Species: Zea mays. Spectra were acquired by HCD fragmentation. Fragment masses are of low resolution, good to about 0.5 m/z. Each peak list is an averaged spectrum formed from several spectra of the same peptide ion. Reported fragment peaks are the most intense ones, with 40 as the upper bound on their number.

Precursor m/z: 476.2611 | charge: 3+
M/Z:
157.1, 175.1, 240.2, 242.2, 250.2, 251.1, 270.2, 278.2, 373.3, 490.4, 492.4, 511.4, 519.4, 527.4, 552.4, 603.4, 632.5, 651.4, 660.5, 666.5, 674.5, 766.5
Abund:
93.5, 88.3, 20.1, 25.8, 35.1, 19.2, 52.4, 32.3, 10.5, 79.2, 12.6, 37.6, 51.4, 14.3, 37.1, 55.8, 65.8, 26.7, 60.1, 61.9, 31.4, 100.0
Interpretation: RIYNLTNYLEK - near certain, 99%
PTMs: none
Formula: C65H103N17O19
Matched intensity: 23%
Residues the ladder does not order: R1-I2, Y3-L5, Y8-K11
Explained peaks:
- y5, 666.5
- b5, 660.5
- b2, 270.2
- y4, 552.4
- a2, 242.2